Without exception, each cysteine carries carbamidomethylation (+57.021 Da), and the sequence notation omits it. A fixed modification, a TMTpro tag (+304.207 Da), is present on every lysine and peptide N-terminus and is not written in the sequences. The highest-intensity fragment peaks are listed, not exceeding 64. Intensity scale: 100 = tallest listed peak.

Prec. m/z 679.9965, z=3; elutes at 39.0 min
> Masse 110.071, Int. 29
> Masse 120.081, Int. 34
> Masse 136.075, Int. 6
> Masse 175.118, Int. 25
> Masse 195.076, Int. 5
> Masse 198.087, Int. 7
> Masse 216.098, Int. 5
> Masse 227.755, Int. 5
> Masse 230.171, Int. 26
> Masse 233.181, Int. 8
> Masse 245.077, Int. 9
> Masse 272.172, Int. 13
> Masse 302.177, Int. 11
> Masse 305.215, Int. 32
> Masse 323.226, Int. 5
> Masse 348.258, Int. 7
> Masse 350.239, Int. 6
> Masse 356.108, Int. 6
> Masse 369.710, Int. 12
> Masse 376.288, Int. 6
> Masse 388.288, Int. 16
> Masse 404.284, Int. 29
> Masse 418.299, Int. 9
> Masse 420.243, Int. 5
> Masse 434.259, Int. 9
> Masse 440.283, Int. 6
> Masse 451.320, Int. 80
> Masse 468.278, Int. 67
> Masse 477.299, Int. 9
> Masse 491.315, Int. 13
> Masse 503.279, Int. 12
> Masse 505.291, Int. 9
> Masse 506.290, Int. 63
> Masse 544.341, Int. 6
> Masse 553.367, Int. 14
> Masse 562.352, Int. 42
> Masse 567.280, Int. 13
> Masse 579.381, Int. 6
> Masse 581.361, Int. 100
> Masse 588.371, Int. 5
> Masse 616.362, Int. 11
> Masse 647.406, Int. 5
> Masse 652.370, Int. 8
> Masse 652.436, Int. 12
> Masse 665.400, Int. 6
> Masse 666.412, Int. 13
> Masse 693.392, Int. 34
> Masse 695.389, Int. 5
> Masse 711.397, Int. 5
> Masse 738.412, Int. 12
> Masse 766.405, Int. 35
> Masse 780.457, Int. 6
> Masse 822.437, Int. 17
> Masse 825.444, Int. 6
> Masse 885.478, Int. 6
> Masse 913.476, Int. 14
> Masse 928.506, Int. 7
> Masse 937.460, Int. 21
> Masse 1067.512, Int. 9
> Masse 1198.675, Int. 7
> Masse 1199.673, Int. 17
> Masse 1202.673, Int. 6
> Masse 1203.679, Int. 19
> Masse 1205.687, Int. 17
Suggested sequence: VSAMEDEM[Oxidation]NEMK
Probability: 98%
Other contenders: none close
Modified residues: oxidation on M8
Precursor mass error: -1.8 ppm
Explained intensity: 28%
Cleavages seen: 9 of 11
Protein match: LINE-1 retrotransposable element ORF1 protein (L1RE1, Q9UN81)
Protein's organism: Homo sapiens
Neutral mass: 2036.968 Da
Stretches of unproven order: E7-M8, E10-M11
Peak annotations: 305.215 (cleaved tag), 376.288 (a1), 404.284 (b1), 451.320 (y1), 491.315 (b2), 544.341 (b3-H2O), 562.352 (b3), 665.400 (a4), 693.392 (b4), 711.397 (y3), 822.437 (b5), 825.444 (y4), 937.460 (b6)

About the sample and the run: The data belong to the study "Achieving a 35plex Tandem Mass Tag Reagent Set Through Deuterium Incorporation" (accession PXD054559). Species of origin: Homo sapiens. Experimental condition: material: cells. Proteins were proteolysed with trypsin. Acquired with HCD fragmentation.